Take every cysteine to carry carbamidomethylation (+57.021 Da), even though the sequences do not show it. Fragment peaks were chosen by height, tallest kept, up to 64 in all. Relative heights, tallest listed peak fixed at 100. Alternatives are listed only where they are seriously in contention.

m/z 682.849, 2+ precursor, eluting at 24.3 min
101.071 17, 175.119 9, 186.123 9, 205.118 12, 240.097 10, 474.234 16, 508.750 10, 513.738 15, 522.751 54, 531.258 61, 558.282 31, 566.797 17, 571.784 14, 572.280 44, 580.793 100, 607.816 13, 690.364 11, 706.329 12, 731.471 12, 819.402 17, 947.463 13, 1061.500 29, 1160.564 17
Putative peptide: RK(gg)YQEQNVVS
Probability: 99%
Mods: a diglycine remnant of ubiquitin on K2
Calculated mass: 1363.6844 Da
Bond coverage: 5 of 9
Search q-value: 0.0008
Neutral mass: 1363.683 Da
Stretches of unproven order: R1-Q4, V9-S10
Annotation: [(101.071, "imm. Q"), (205.118, "y2"), (474.234, "b6(2+)"), (522.751, "b7-17(2+)"), (531.258, "b7(2+)"), (571.784, "b8-18(2+)"), (572.280, "b8-17(2+)"), (580.793, "b8(2+)"), (690.364, "b4"), (819.402, "b5"), (947.463, "b6"), (1061.500, "b7"), (1160.564, "b8")]

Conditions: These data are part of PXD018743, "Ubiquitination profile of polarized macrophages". Sample origin: Mus musculus. Experimental condition: material: macrophages; treatment: lipopolysaccharide; extract: K-ε-GG ubiquitin remnant peptide enrichment. Digestion was done with trypsin. Run on Q Exactive, fragmented with HCD.